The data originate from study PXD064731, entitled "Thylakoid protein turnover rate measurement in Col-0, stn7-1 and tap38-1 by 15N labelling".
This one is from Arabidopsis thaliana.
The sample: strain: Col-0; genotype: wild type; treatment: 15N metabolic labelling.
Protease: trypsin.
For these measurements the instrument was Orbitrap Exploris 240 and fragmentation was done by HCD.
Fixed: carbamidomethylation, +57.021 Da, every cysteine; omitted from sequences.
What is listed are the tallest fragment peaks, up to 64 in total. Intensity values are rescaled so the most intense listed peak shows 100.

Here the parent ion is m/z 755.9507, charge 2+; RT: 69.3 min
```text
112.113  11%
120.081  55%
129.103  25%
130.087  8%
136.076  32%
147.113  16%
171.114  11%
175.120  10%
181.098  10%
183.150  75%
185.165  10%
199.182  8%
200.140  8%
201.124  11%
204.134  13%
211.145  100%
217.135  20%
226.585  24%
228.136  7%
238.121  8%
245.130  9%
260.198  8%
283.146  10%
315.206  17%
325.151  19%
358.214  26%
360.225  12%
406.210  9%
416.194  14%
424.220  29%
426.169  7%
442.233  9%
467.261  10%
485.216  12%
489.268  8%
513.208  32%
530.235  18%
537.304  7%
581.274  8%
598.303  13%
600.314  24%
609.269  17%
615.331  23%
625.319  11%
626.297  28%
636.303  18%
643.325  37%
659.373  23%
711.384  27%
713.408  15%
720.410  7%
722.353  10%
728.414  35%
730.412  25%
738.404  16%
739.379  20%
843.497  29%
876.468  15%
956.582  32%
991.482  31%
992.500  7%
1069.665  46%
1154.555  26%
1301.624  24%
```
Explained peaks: {"y(1) +K": 147.113, "y(2) +G": 204.134, "y(4) +GV": 360.225, "y(5) +Q(deam)": 489.268, "y(7) +GL": 659.373, "y(8) +A": 730.412, "y(9) +L": 843.497, "y(10) +L": 956.582, "y(11) +I": 1069.665, "b(5)": 442.233, "y(1)-H2O": 129.103, "y(1)-NH3": 130.087, "b(4)-H2O": 325.151, "b(5)-H2O": 424.220, "b(6)-H2O": 537.304}
Top hit: SGPTVILLAGLQ(deam)GVGK
How sure: firm
Modifications: deamidation on Q12 | Chemical formula: C68H119N17O21 | Calculated monoisotopic mass: 1509.8766 Da | Error: +6.7 ppm | Explained intensity: 23% | Bond coverage: 9 of 15 | Measured neutral mass: 1509.887 Da